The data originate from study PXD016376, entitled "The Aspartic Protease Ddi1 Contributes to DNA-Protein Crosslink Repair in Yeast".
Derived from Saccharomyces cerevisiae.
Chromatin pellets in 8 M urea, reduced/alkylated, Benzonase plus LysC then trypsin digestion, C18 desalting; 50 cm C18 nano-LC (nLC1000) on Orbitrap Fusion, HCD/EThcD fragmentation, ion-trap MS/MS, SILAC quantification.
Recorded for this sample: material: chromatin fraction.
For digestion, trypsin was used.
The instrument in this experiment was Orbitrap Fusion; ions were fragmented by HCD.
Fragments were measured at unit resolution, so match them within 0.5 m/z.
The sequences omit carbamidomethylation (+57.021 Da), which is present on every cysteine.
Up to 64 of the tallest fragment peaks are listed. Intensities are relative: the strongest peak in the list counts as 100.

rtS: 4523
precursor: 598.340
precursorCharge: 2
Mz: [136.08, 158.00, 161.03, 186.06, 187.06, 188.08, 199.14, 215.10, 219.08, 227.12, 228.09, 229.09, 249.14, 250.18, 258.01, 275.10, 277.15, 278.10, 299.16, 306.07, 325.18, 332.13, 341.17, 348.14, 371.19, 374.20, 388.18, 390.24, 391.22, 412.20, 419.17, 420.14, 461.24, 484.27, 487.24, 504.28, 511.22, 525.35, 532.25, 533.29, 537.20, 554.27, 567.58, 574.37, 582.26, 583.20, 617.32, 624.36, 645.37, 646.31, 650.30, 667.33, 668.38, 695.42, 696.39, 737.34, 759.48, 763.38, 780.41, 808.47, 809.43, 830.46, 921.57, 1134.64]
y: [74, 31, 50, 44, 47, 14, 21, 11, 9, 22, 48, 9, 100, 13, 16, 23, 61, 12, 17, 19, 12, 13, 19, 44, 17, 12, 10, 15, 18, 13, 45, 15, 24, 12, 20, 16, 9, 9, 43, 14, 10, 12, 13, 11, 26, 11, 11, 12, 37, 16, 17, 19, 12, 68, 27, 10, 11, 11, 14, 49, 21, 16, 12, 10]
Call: YLAAYLLLNAA (confident, 99%)
Elemental formula: C58H90N12O15 | Calculated mass: 1194.6649 Da | Backbone bonds with an ion: 8 of 10 | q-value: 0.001 | Precursor neutral mass: 1194.665 Da | Specificity: one end was not made by the enzyme
Annotated peaks: 161.03 (y2), 249.14 (a2), 275.10 (y3), 277.15 (b2), 348.14 (b3), 371.19 (y4-NH3), 388.18 (y4), 391.22 (a4), 419.17 (b4), 420.14 (b4 iso1), 484.27 (y5-NH3), 554.27 (a5), 582.26 (b5), 583.20 (b5 iso1), 667.33 (a6), 695.42 (b6), 696.39 (b6 iso1), 780.41 (a7), 808.47 (b7), 809.43 (b7 iso1), 921.57 (b8)